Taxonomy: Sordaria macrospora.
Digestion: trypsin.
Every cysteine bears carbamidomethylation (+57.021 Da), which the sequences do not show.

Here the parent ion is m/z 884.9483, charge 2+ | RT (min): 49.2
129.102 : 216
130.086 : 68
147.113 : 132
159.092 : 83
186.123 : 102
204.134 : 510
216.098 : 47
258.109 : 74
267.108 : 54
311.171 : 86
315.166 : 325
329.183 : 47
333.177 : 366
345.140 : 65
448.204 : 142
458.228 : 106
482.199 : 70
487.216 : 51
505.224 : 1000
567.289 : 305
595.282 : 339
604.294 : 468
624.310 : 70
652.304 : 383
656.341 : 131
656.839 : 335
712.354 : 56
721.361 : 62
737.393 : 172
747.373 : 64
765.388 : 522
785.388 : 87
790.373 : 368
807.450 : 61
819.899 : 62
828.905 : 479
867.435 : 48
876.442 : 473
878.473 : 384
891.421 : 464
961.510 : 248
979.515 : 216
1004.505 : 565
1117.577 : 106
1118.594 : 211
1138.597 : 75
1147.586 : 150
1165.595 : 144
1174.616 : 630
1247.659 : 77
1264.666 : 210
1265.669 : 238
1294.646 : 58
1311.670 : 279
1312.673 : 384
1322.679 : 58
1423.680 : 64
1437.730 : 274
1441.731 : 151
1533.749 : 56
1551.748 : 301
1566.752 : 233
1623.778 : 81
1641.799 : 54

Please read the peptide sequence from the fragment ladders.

From precursor m/z 884.9483 and charge 2+, the neutral mass comes to 1767.882 Da.

y ions in order from the C-terminus, measured from water plus a proton (19.018):
y1 147.113: +128.095 = K
y2 204.134: +57.021 = G
y3 333.177: +129.043 = E
y4 448.204: +115.027 = D
y5 505.224: +57.020 = G
y6 604.294: +99.070 = V
y7 790.373: +186.079 = W
y8 891.421: +101.048 = T
y9 1004.505: +113.084 = L/I
y11 1174.616: +170.111 = a gap (could be A + V, or G + L/I, in either order)
y12 1311.670: +137.054 = H
Difference between MH+ and the last y ion: 457.22 = a gap that this step does not resolve

Series: b; read from: N-terminus; start: a proton (1.007):
b? 329.183: +328.176 = a gap that this step does not resolve
b? 458.228: +129.045 = E
b? 595.282: +137.054 = H
b? 652.304: +57.022 = G
b? 765.388: +113.084 = L/I
b? 878.473: +113.085 = L/I
b? 979.515: +101.042 = T
b? 1165.595: +186.080 = W
b? 1264.666: +99.071 = V

Sequence with mass gaps: (328.176 Da)EHGLLTWVGDEGK. L stands for leucine or isoleucine, which have the same mass.

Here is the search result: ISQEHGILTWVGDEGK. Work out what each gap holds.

328.176 = ISQ (calculated 328.175)
Its calculated mass is 1767.879 Da, and the precursor gives 1767.882.

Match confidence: 99%
Annotated peaks: y_1-H2O+ = 129.102, y_1-NH3+ = 130.086, y_1+ = 147.113, W immonium = 159.092, y_2-H2O+ = 186.123, y_2+ = 204.134, internal SQ = 216.098, internal QE = 258.109, internal EH = 267.108, b_3-H2O+ = 311.171, y_3-H2O+ = 315.166, b_3+ = 329.183, y_3+ = 333.177, internal SQE = 345.140, y_4+ = 448.204, b_4+ = 458.228, internal SQEH = 482.199, y_5-H2O+ = 487.216, y_5+ = 505.224, a_5+ = 567.289, b_5+ = 595.282, y_6+ = 604.294, a_6+ = 624.310, b_6+ = 652.304, y_12++ = 656.341, a_7+ = 737.393, b_7-H2O+ = 747.373, b_7+ = 765.388, y_7+ = 790.373, y_15-NH3++ = 819.899, p-NH3++ = 876.442, b_8+ = 878.473, y_8+ = 891.421, b_9-H2O+ = 961.510, b_9+ = 979.515, y_9+ = 1004.505, b_10-H2O+ = 1147.586, b_10+ = 1165.595, y_11+ = 1174.616, b_11+ = 1264.666, b_11+ iso1 = 1265.669, y_12-NH3+ = 1294.646, y_12+ = 1311.670, y_12+ iso1 = 1312.673, y_13-NH3+ = 1423.680, y_14-NH3+ = 1551.748